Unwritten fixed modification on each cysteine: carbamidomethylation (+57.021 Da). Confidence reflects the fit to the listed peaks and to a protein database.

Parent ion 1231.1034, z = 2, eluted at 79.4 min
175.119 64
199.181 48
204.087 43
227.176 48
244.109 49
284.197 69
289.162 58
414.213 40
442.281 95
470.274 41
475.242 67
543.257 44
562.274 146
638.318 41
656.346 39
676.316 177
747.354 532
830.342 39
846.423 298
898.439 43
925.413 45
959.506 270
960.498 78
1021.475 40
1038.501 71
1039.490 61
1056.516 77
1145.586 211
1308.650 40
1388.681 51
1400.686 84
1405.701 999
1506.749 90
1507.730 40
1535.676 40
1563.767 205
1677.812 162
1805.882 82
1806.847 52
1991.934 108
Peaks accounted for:
175.119 → y1
289.162 → y2
475.242 → y3
562.274 → y4
676.316 → y5
747.354 → y6
846.423 → y7
959.506 → y8
1145.586 → y9
1308.650 → y10
1405.701 → y11
1506.749 → y12
1563.767 → y13
1677.812 → y14
1805.882 → y15
1991.934 → y17
227.176 → b2
284.197 → b3
470.274 → b4
656.346 → b6
898.439 → b8
1056.516 → b10
1388.681 → y11-NH3
1038.501 → b10-H2O
1039.490 → b10-NH3
199.181 → a2
442.281 → a4
244.109 → GW internal
414.213 → LGWG internal
Best hit: ILGWGEQNGTPYWLVANSWNR (high)
Calculated monoisotopic mass: 2460.1975 Da
Precursor mass error: -2.1 ppm
Intensity explained: 89%
Cleavages seen: 18 of 20
Source protein: Peptidase C1A papain C-terminal domain-containing protein (PSYICH_LOCUS7939, A0A9P0G9G2)
Species: Psylliodes chrysocephalus
Precursor neutral mass: 2460.192 Da
Stretches of unproven order: G5-E6

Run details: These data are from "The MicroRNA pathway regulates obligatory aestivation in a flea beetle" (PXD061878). The sample under study is from Psylliodes chrysocephalus. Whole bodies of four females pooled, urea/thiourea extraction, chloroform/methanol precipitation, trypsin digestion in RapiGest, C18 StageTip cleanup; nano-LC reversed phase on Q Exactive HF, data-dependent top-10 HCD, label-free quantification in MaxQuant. The digesting enzyme was trypsin. Frag. method: HCD.